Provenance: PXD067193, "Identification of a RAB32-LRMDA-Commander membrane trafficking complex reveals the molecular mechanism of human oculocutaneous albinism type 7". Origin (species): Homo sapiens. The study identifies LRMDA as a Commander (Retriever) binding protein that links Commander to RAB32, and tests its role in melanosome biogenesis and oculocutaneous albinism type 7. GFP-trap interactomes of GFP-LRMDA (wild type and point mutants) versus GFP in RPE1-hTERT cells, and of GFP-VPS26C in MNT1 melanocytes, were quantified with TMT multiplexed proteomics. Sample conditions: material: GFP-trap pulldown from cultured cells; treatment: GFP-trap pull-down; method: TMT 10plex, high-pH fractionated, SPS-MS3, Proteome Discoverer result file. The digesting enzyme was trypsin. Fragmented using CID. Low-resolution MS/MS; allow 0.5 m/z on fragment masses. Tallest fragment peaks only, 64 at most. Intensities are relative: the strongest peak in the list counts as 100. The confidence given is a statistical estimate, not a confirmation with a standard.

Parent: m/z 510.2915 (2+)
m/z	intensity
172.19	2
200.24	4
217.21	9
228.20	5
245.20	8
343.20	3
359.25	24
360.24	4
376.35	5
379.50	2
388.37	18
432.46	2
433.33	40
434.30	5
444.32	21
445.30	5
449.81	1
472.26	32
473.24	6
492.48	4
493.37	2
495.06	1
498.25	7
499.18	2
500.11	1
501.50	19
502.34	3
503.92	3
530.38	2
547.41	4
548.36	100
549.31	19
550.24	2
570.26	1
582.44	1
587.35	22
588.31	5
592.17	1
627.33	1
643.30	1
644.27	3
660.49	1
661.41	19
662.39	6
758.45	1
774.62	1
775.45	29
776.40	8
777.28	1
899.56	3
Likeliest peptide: MINIDGK[TMT6plex]
Probability: 99%
Modified residues: a TMT 6/10/11-plex tag on K7; Calculated monoisotopic mass: 1018.5684 Da; Explained intensity: 85%; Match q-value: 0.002; Protein match: VPS35 endosomal protein-sorting factor-like (VPS35L, Q7Z3J2); Position in protein: 758-764; Precursor neutral mass: 1018.568 Da; Order not shown by the fragments: M1-I2
Fragment annotation: 376.35 y1, 433.33 y2, 548.36 y3, 661.41 y4, 775.45 y5, 388.37 y5²⁺, 245.20 b2, 359.25 b3, 472.26 b4, 587.35 b5, 644.27 b6, 217.21 a2, 444.32 a4, 501.50 p-H2O²⁺, 360.24 b3 iso1, 434.30 y2 iso1, 473.24 b4 iso1, 549.31 y3 iso1, 588.31 b5 iso1, 662.39 y4 iso1, 776.40 y5 iso1